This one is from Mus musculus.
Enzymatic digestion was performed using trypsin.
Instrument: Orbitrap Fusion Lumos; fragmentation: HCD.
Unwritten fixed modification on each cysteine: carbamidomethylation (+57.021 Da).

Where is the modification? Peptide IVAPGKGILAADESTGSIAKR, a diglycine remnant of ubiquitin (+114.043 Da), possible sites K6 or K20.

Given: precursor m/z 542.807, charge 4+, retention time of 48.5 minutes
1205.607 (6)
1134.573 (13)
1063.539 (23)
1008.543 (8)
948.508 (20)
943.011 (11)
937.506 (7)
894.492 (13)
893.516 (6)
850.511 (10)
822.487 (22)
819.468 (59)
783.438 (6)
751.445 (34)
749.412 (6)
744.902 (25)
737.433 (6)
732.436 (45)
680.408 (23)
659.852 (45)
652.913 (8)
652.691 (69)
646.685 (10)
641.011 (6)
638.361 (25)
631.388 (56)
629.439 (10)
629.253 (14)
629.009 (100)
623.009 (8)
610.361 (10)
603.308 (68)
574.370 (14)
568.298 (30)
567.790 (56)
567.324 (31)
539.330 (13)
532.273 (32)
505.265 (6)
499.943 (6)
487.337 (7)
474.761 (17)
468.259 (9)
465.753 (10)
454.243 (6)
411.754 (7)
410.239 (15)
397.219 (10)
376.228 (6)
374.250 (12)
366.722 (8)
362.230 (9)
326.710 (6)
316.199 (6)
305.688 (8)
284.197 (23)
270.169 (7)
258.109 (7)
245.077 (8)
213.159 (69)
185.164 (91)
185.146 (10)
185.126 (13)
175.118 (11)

For y11(2+) at 567.790, y12(2+) at 603.308 and y8 at 819.468, K6 gives a match and placement on K20 gives none. Localized to K6: IVAPGK(gg)GILAADESTGSIAKR.

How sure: 99%
Ion assignments: 175.12 y1, 185.16 a2, 213.16 b2, 245.08 internal-DE, 258.11 internal-AAD, 284.20 b3, 316.20 y6(2+), 366.72 y7(2+), 374.25 y3, 397.22 internal-PGK(gg), 410.24 y8(2+), 454.24 internal-PGK(gg)G, 465.75 y9-H2O(2+), 468.26 internal-APGK(gg), 474.76 y9(2+), 487.34 y4, 532.27 y10(2+), 567.32 internal-PGK(gg)GI, 567.79 y11(2+), 574.37 y5, 603.31 y12(2+), 629.01 y18(3+), 631.39 y6, 652.69 y19(3+), 659.85 y13(2+), 680.41 b6, 732.44 y7, 737.43 b7, 744.90 y15(2+), 819.47 y8, 850.51 b8, 894.49 y17(2+), 943.01 y18(2+), 948.51 y9, 1063.54 y10, 1134.57 y11, 1205.61 y12